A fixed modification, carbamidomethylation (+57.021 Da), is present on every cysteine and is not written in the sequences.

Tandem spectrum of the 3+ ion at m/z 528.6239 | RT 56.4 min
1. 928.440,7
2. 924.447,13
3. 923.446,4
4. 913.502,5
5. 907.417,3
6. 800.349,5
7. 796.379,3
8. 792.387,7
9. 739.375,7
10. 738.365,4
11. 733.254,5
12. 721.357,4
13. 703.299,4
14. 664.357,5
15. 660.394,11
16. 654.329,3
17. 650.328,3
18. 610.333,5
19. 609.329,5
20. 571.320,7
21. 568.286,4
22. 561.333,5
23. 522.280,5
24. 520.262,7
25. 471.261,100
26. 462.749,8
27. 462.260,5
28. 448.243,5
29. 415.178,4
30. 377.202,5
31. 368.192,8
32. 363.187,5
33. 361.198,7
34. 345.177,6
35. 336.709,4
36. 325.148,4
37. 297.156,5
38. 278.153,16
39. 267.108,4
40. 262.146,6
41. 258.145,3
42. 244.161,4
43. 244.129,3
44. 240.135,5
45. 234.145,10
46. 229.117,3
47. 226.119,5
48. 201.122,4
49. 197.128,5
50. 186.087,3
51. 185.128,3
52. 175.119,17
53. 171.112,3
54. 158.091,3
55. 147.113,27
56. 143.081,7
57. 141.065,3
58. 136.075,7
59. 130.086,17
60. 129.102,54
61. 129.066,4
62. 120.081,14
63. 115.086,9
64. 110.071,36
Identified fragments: y1+ +K 147.113, y2+ +M 278.153, y5++ +VTD 297.156, y6+ +Q 721.357, y7+ +A 792.387, y12++ 664.357, y1-H2O+ 129.102, y1-NH3+ 130.086, b2-NH3+ 240.135, b2-H2O++ 120.081, imm H 110.071
Matches:
* KQIATLHAQVTDMK (80%)
* something unlisted (20%)

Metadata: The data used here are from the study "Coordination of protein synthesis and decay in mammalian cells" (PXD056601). The analysed material came from Mus musculus. Digestion protease: trypsin. Instrument: Orbitrap Exploris 480, HCD.